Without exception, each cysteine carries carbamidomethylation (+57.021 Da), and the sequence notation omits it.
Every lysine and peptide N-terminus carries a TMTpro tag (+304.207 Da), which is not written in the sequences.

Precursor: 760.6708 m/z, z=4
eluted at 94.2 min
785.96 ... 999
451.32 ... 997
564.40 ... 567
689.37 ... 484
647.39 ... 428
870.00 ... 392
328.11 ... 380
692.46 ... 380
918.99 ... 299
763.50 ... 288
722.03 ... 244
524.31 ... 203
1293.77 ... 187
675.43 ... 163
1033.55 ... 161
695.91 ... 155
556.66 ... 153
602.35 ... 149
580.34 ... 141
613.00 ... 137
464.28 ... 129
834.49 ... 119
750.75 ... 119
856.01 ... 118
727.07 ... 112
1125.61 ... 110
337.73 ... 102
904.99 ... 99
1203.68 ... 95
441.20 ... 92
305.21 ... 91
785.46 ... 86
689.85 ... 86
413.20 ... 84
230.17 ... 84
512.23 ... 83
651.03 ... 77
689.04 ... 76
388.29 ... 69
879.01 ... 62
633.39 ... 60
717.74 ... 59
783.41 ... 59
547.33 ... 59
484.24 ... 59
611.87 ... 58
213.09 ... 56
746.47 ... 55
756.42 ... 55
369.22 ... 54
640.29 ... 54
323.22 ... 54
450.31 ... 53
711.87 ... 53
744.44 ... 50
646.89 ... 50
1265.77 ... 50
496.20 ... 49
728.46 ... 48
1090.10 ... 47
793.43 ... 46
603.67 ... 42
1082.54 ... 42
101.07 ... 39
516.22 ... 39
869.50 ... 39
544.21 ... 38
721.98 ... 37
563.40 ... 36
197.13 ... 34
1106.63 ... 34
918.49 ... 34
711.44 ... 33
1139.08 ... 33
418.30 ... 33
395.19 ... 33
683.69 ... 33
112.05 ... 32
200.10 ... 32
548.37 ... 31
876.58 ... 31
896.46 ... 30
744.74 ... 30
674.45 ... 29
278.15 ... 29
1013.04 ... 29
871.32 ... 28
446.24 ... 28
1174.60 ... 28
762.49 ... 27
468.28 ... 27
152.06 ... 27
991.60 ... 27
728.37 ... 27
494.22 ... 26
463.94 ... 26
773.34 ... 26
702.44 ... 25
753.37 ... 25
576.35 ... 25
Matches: {"KREEAAPPT(ph)PAPDDLAQLK": "99%"}
Modified residues: phosphorylation on T9 | Neutral mass: 3038.654 Da
Annotated peaks: imm. Q (101.07), internal AQ (200.10), internal PD (213.09), intact tag (305.21), internal PDD (328.11), internal PDDL (441.20), y1 (451.32), b7 3+ (464.28), internal PAPDD (496.20), internal PDDLA (512.23), internal PPT(ph)PA (544.21), y2 (564.40), b4 2+ (576.35), y8 2+ (602.35), b5 2+ (611.87), b11 3+ (613.00), internal PDDLAQ (640.29), b6 2+ (647.39), y3-H2O (674.45), y3-NH3 (675.43), b13 3+ (683.69), y3 (692.46), b7 2+ (695.91), b14 3+ (722.03), b8 2+ (744.44), y4-NH3 (746.47), precursor-NH3 4+ (756.42), y4 (763.50), b16 3+ (783.41), b9-H3PO4 2+ (785.96), b10-H3PO4 2+ (834.49), b11-H3PO4 2+ (870.00), y5 (876.58), b11 2+ (918.99), y6 (991.60), b14-H3PO4 2+ (1033.55), b14 2+ (1082.54), b15-H3PO4 2+ (1090.10), y7 (1106.63), b16-H3PO4 2+ (1125.61), b15 2+ (1139.08), b16 2+ (1174.60), y8 (1203.68), a6 (1265.77), b6 (1293.77)

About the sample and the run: Conditions of this sample: fraction: 1. Protease used: trypsin. The spectra were recorded with HCD fragmentation.